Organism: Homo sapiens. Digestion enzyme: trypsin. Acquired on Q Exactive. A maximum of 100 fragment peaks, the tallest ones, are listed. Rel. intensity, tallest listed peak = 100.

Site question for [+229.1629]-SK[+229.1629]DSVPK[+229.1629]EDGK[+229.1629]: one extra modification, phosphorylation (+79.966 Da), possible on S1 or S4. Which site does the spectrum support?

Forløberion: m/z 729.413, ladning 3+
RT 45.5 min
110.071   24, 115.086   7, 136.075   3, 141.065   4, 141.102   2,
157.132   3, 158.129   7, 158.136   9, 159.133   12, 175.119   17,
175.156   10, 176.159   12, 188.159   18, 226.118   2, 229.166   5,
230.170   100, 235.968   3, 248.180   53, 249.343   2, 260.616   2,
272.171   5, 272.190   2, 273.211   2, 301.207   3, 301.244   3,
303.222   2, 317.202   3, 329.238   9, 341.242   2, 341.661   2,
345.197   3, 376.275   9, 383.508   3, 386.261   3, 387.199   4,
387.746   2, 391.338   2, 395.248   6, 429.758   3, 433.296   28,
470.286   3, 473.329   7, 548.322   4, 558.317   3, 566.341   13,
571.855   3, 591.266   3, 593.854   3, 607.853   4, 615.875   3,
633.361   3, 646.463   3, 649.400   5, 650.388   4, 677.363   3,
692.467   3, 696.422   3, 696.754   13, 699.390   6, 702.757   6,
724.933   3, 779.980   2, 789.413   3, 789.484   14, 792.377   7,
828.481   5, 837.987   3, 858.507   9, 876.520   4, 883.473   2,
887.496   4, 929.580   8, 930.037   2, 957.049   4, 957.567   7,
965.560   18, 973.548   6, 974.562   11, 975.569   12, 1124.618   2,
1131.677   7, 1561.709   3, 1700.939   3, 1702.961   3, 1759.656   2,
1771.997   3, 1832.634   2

S4 is the site: [+229.1629]-SK[+229.1629]DS[+79.9663]VPK[+229.1629]EDGK[+229.1629]. ion(s): b1 at 317.202, b3(2+) at 395.248 and b3 at 789.484 | fits: S4 | does not fit: S1.

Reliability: very high, 99%
Labelled peaks: 230.17 -> tag ion, 433.30 -> y2, 789.48 -> b3, 696.75 -> precursor-H3PO4(3+), 566.34 -> y6(2+), 376.28 -> y1, 858.51 -> b4-H3PO4, 957.57 -> b5-H3PO4, 1131.68 -> y6, 395.25 -> b3(2+), 699.39 -> internal PK[+229.1629]ED, 828.48 -> b9-H3PO4(2+), 548.32 -> y3, 650.39 -> y8-H3PO4(2+), 429.76 -> b4-H3PO4(2+), 677.36 -> y4, 615.88 -> y7(2+), 317.20 -> b1, 646.46 -> a2